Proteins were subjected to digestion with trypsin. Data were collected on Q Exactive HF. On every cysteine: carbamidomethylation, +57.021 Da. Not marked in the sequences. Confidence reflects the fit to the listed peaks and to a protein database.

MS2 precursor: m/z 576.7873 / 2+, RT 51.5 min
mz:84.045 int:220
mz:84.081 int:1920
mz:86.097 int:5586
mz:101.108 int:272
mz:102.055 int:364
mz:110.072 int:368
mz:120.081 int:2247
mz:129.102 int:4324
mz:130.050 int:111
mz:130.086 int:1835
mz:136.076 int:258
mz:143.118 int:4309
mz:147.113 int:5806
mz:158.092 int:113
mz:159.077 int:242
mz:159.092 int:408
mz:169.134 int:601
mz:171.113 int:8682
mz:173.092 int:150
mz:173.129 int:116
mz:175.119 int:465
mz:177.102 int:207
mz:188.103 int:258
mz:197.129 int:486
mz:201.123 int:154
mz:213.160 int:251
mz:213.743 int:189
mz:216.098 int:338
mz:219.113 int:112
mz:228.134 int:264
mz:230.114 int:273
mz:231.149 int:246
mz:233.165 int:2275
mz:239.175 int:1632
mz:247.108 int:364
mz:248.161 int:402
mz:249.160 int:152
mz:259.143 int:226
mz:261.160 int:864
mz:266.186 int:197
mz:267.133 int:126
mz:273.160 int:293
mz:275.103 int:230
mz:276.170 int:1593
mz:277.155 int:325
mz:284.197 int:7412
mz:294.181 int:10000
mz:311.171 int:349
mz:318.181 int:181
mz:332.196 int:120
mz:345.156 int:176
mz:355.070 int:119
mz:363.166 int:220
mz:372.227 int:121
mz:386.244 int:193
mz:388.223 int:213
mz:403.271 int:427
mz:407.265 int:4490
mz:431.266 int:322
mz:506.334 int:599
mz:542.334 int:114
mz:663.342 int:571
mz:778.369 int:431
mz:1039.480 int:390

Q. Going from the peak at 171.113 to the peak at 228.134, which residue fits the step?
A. Observed difference: 57.021. Matching residue: glycine (G). Residue mass: 57.021.

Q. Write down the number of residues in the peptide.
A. 11 residues in total.

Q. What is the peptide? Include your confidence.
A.
1) IGGFDSTSNVR (confident)

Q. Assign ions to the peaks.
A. {"y1": 175.119, "y6": 663.342, "y7": 778.369, "y10": 1039.480, "b2": 171.113, "b3": 228.134, "y1-NH3": 158.092, "a2": 143.118, "immonium L/I": 86.097, "immonium F": 120.081}

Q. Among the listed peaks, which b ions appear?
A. b2 and b3.

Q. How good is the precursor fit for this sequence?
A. That is an error of +2.6 ppm, since the calculated m/z is 576.7858.

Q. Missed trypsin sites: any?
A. It has none.

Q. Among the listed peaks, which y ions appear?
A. y1, y6, y7 and y10.